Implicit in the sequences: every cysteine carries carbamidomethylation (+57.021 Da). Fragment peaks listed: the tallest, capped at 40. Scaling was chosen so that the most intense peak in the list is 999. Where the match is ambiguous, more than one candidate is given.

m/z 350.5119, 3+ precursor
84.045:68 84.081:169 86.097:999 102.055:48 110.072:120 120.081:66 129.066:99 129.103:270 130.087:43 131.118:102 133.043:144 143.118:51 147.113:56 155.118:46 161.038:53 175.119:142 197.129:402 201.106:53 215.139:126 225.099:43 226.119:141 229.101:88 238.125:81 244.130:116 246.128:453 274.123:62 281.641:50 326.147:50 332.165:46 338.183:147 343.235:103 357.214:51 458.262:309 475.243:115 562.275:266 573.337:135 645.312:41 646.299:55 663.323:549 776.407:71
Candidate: LCLTSHYR
Match probability: 0.99
Molecular formula: C45H72N14O13S
Mass error: +1.4 ppm
Intensity explained: 66%
Precursor neutral mass: 1048.514 Da
Order not shown by the fragments: L1-C2
Fragment ions: 86.097 = L/I immonium; 110.072 = H immonium; 133.043 = C(cam) immonium; 175.119 = y1+; 197.129 = internal LT-H2O; 215.139 = internal LT; 225.099 = internal SH; 238.125 = y3++; 246.128 = a2+; 274.123 = b2+; 281.641 = y4++; 326.147 = internal TSH; 332.165 = y5++; 338.183 = y2+; 475.243 = y3+; 562.275 = y4+; 645.312 = y5-H2O+; 646.299 = y5-NH3+; 663.323 = y5+; 776.407 = y6+

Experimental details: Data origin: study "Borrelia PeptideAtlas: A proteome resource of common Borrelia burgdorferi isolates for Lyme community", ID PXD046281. Sampled organism(s): Borreliella burgdorferi. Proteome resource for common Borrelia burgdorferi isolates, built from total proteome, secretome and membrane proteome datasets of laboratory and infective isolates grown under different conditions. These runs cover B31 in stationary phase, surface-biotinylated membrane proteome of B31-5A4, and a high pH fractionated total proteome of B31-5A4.